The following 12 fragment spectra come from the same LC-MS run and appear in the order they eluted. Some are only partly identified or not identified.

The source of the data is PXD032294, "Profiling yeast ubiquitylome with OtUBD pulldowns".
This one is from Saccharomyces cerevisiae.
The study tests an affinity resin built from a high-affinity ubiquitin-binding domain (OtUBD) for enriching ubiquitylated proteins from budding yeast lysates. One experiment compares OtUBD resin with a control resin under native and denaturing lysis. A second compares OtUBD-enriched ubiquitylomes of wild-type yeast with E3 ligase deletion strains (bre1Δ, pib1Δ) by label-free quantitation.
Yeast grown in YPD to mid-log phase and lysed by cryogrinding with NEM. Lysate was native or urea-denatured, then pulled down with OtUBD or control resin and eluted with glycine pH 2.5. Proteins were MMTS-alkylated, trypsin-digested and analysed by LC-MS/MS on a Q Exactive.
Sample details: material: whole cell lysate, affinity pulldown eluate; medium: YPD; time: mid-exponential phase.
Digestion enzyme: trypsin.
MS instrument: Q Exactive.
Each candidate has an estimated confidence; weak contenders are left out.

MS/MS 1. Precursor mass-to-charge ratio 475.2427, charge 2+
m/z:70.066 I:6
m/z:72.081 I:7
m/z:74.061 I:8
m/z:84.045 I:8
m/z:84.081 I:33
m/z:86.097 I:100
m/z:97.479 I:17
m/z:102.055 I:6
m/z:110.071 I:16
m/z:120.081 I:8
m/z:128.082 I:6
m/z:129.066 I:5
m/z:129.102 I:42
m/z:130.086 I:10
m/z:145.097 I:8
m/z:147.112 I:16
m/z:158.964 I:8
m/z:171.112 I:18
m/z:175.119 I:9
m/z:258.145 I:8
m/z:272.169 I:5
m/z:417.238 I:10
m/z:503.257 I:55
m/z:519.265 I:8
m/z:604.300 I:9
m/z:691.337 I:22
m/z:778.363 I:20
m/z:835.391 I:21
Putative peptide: IGSSTPGSSR selected as M+1, probability 0.99
PTMs: none; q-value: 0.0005
Interpreted peaks:
- 70.066: Imm-P
- 74.061: Imm-T
- 86.097: Imm-L/I
- 171.112: b2
- 175.119: y1
- 258.145: b3
- 503.257: y5
- 604.300: y6
- 691.337: y7
- 778.363: y8
- 835.391: y9

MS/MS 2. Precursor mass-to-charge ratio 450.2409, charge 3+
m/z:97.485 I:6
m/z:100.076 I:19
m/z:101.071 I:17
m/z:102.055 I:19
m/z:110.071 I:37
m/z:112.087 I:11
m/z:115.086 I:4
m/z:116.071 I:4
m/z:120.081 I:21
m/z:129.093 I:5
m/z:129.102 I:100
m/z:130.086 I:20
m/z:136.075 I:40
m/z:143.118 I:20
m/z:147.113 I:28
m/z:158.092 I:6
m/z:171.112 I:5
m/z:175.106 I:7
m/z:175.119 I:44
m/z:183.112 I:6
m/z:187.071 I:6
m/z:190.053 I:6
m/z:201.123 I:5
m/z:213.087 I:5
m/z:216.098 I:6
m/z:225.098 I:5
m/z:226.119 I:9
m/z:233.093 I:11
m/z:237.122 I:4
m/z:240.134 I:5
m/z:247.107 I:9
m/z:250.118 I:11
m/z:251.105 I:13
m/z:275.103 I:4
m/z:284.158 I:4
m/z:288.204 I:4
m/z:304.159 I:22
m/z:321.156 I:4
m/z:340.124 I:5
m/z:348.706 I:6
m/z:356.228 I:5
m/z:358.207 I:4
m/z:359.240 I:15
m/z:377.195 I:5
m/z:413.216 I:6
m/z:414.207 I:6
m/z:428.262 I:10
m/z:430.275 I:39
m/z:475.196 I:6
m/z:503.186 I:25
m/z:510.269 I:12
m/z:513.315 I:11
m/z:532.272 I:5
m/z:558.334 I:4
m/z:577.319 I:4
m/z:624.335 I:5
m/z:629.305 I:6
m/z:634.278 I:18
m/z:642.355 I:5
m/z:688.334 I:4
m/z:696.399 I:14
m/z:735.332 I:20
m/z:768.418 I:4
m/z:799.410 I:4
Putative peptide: KQVATNEM[Oxidation]AALR selected as M+1, probability 0.99
PTMs: oxidation on M8; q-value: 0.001
Interpreted peaks:
- 101.071: Imm-Q
- 102.055: Imm-E
- 112.087: Imm-R-17
- 120.081: b2-18^2
- 158.092: y1-17
- 175.119: y1
- 240.134: b2-17
- 288.204: y2
- 356.228: b3
- 359.240: y3
- 377.195: b7-18^2
- 430.275: y4
- 513.315: y5-64
- 642.355: b6

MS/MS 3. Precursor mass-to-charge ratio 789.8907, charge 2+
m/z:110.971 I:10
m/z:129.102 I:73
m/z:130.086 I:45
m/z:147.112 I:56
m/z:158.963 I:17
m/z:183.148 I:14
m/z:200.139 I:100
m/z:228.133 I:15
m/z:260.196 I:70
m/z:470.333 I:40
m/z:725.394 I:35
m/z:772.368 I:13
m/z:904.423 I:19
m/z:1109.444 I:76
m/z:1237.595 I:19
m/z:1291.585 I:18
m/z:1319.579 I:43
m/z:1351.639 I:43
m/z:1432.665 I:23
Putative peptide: NINTNDSQEAPILK and a sodium ion in place of a proton (+21.982 Da), position not fixed by the fragments, probability 0.40; something else, probability 0.60
Interpreted peaks:
- 129.102: y1-18
- 130.086: y1-17
- 147.112: y1
- 200.139: a2
- 228.133: b2
- 260.196: y2
- 470.333: y4
- 1109.444: b10
- 1237.595: y11
- 1291.585: a12
- 1319.579: b12
- 1351.639: y12
- 1432.665: b13

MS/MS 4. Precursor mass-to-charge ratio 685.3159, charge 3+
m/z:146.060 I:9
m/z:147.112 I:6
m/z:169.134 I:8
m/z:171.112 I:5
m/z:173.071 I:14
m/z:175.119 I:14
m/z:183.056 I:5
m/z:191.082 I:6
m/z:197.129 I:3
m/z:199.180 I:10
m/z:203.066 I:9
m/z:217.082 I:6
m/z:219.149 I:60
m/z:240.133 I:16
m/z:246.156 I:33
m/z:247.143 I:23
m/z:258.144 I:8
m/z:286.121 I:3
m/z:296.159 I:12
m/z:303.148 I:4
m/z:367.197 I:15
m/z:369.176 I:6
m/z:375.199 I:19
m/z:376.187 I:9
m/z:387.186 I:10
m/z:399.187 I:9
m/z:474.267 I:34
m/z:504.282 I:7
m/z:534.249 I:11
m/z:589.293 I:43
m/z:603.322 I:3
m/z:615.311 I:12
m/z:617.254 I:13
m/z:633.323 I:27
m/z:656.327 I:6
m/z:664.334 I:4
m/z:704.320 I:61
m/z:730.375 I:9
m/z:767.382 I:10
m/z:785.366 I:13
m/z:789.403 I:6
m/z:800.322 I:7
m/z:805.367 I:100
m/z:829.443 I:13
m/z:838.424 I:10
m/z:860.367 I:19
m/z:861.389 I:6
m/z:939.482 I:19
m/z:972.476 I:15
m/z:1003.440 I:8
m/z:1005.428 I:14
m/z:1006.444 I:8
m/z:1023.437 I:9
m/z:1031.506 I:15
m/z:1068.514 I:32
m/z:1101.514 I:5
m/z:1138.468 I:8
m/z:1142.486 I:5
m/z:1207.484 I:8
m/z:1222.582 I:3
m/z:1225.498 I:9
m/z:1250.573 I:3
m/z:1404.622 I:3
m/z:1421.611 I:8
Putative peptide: not identified

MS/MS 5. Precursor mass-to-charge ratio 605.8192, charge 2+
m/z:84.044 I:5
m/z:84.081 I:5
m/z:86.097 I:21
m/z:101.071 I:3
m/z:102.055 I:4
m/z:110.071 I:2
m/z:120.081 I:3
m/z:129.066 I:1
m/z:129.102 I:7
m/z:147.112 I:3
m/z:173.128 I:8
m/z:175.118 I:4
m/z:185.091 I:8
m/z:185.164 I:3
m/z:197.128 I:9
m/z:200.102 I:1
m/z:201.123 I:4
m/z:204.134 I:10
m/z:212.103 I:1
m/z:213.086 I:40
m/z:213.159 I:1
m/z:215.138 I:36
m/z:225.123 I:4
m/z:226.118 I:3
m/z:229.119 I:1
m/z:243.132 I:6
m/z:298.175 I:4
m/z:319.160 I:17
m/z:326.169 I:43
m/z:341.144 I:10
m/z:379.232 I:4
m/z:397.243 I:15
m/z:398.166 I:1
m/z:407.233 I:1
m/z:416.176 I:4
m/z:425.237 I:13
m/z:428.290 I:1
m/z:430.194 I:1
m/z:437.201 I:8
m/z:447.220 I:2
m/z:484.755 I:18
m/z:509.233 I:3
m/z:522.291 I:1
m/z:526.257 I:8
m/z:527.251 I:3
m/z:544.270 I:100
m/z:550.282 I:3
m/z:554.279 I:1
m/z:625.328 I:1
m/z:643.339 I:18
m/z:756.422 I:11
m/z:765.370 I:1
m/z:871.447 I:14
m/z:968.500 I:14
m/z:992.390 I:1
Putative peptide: ELPDLVPQN[Deamidated]GK, probability 0.99
PTMs: deamidation on N9; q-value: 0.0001
Interpreted peaks:
- 84.044: Imm-E-18
- 84.081: Imm-K-17
- 86.097: Imm-L/I
- 101.071: Imm-Q
- 102.055: a1
- 129.102: y1-18
- 147.112: y1
- 185.091: internal PD-28
- 185.164: internal LV-28
- 197.128: internal VP
- 201.123: internal DL-28
- 204.134: y2
- 213.086: internal PD
- 213.159: internal LV
- 215.138: a2
- 225.123: b2-18
- 226.118: internal PQ
- 229.119: internal DL
- 243.132: b2
- 319.160: y3
- 326.169: internal LPD
- 341.144: internal PQN[Deamidated]
- 398.166: internal PQN[Deamidated]G
- 425.237: internal PDLV
- 430.194: y4-17
- 437.201: b4-18
- 447.220: y4
- 484.755: y9^2
- 522.291: internal PDLVP
- 544.270: y5
- 550.282: b5-18
- 643.339: y6
- 756.422: y7
- 871.447: y8
- 968.500: y9

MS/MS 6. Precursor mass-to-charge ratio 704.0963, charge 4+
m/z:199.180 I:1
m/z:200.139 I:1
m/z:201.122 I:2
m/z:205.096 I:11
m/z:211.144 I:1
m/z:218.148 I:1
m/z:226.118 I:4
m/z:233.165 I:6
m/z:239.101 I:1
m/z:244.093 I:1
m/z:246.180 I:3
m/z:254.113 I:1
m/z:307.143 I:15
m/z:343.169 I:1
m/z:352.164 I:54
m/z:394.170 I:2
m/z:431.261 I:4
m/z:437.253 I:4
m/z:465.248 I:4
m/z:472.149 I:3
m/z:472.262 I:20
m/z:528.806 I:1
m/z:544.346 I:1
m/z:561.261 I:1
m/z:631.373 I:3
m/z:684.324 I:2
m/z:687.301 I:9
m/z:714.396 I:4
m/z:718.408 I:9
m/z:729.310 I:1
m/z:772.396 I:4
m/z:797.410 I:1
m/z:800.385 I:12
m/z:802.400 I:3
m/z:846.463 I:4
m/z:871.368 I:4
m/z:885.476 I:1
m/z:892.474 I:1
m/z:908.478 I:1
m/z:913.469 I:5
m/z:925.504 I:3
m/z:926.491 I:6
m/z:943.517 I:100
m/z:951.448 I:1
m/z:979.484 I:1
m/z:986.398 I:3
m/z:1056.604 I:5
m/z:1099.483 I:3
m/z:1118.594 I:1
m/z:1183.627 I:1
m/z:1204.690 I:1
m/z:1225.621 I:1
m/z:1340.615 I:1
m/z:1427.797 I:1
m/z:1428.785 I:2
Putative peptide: RAN[Deamidated]GETGIIPSNYVQLIDGPEEM[Oxidation]HR, probability 0.85; something else, probability 0.15
PTMs: deamidation on N3 and oxidation on M23; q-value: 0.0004
Interpreted peaks:
- 343.169: b3
- 687.301: b7
- 800.385: b8
- 871.368: y7
- 885.476: a9
- 913.469: b9
- 986.398: y8
- 1099.483: y9
- 1340.615: y11

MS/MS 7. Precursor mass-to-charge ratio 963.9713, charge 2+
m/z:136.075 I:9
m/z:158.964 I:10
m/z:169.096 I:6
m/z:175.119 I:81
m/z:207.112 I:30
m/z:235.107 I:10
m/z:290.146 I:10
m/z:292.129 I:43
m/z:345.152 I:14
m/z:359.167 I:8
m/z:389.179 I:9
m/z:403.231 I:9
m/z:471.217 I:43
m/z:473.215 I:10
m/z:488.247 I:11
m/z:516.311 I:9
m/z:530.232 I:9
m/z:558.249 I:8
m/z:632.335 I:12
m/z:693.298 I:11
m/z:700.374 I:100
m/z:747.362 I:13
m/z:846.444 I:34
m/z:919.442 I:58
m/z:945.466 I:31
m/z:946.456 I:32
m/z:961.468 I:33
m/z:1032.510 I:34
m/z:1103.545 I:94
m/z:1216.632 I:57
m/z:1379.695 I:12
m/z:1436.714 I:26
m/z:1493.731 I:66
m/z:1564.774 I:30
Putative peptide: SFGAAGGYIAADQW[Oxidation]IIDR, probability 0.75; something else, probability 0.25
Interpreted peaks:
- 136.075: Imm-Y
- 175.119: y1
- 207.112: a2
- 235.107: b2
- 290.146: y2
- 292.129: b3
- 345.152: b4-18
- 403.231: y3
- 473.215: b6-18
- 516.311: y4
- 530.232: b7-18
- 693.298: b8-18
- 700.374: y5-18
- 846.444: y6
- 961.468: y7
- 1032.510: y8
- 1103.545: y9
- 1216.632: y10
- 1379.695: y11
- 1436.714: y12
- 1493.731: y13
- 1564.774: y14

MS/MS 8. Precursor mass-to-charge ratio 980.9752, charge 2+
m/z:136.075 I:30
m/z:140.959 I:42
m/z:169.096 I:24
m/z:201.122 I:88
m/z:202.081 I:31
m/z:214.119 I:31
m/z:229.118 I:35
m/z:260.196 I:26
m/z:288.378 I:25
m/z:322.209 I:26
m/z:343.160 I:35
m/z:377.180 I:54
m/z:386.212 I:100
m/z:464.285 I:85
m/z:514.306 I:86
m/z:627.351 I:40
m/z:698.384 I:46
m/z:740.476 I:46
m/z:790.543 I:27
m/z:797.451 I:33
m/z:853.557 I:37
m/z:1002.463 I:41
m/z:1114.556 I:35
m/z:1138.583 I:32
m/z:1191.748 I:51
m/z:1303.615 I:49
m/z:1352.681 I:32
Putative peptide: DLNSNLTM[Oxidation]EEVAYGFIK selected as M+1, probability 0.99
PTMs: oxidation on M8; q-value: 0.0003
Interpreted peaks:
- 136.075: Imm-Y
- 201.122: a2
- 229.118: b2
- 260.196: y2
- 343.160: b3
- 464.285: y4
- 627.351: y5
- 698.384: y6
- 797.451: y7
- 1303.615: y11

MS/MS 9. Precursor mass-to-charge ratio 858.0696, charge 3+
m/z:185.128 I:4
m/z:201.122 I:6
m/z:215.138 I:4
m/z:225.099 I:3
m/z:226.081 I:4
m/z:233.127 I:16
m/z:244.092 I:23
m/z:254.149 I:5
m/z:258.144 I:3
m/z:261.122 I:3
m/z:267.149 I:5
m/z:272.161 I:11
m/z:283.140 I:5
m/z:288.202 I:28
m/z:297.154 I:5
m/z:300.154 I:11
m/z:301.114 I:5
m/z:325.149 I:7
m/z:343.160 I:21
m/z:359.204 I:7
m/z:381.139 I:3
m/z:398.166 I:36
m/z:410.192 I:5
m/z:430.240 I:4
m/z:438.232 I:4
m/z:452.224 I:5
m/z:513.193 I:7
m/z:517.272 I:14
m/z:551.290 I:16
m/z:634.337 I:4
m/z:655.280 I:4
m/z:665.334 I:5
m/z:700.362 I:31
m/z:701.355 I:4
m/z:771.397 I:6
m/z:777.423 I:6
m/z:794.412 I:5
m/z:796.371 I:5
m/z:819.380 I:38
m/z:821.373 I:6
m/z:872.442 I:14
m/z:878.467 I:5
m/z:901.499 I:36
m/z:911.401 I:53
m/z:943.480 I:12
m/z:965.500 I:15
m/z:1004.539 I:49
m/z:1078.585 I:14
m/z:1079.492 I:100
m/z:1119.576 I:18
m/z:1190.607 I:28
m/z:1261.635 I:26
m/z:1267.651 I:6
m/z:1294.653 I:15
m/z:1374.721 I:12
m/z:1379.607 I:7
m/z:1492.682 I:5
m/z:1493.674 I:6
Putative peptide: HSQVVNMDPANDALPYPC[Methylthio]AVDIR selected as M+1, probability 0.98
PTMs: methylthio (MMTS) blocking on C18; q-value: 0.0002
Interpreted peaks:
- 225.099: b2
- 267.149: b5-18^2
- 283.140: internal PAN
- 288.202: y2
- 300.154: internal DAL
- 301.114: internal AND
- 398.166: internal DPAN
- 410.192: y7^2
- 452.224: b4
- 551.290: b5
- 665.334: b6
- 796.371: b7
- 819.380: y7
- 911.401: b8
- 1079.492: b10
- 1379.607: b13
- 1492.682: b14
- 1493.674: b14 M+1

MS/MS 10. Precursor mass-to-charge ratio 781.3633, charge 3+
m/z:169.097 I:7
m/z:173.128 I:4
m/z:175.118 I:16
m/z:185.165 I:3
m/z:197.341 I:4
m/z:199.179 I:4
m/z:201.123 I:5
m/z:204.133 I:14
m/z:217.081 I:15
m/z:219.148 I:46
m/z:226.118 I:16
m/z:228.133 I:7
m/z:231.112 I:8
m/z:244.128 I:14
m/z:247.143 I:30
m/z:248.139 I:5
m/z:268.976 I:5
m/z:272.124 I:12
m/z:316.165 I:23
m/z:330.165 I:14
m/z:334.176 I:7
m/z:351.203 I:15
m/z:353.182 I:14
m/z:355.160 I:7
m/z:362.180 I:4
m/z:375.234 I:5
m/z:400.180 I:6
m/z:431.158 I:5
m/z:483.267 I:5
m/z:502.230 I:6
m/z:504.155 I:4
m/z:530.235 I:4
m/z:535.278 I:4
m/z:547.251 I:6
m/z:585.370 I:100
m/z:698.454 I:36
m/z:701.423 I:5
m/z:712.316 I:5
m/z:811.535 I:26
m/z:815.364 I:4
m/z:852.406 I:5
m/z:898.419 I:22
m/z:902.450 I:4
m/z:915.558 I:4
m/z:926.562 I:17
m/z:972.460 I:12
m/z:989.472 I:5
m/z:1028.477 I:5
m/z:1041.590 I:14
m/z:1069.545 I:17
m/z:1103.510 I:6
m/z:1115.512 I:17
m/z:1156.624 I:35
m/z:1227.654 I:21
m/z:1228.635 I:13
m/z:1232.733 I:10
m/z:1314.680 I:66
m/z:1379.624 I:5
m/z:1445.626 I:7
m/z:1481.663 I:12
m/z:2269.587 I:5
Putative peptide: N[Deamidated]GVQFPAFTFENHAETEAFGK, probability 0.85; something else, probability 0.15
PTMs: deamidation on N1; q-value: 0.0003
Interpreted peaks:
- 204.133: y2
- 244.128: a3
- 272.124: b3
- 334.176: y3-17
- 351.203: y3
- 400.180: b4
- 547.251: b5
- 852.406: y8
- 898.419: y16^2
- 989.472: y9
- 1103.510: y10
- 1379.624: y12

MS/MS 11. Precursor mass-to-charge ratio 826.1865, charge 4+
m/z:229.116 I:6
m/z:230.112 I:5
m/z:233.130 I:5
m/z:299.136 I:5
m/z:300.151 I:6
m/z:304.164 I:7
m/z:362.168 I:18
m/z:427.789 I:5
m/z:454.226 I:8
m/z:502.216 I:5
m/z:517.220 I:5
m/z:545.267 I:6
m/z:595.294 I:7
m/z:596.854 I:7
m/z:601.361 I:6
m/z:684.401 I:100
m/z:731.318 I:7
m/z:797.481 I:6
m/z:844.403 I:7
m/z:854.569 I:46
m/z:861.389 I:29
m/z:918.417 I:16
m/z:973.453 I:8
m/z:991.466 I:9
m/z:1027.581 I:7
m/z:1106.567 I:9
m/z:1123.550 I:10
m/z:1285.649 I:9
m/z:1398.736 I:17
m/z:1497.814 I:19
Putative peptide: DVFIKDGESVDASDLLVVLEEETLPPSQKK selected as M+1, probability 0.90
PTMs: none; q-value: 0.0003
Interpreted peaks:
- 229.116: internal DL
- 362.168: b3
- 684.401: y6
- 731.318: b14-17^2
- 797.481: y7
- 844.403: b16-17^2
- 973.453: b9-18
- 991.466: b9
- 1027.581: y9
- 1285.649: y11
- 1398.736: y12
- 1497.814: y13

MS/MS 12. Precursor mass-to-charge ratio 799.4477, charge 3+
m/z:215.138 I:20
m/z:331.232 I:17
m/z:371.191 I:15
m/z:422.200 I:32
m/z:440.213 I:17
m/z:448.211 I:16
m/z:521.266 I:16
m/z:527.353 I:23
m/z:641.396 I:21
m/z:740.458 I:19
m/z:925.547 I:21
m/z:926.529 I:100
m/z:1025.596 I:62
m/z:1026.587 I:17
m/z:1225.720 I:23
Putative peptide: EIQSVASETLISIVN[Deamidated]AVNPVAIK, probability 0.85; something else, probability 0.15
PTMs: deamidation on N15; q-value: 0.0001
Interpreted peaks:
- 215.138: a2
- 331.232: y3
- 371.191: b3
- 440.213: b4-18
- 527.353: y5
- 641.396: y6
- 740.458: y7
- 926.529: y9
- 1025.596: y10
- 1225.720: y12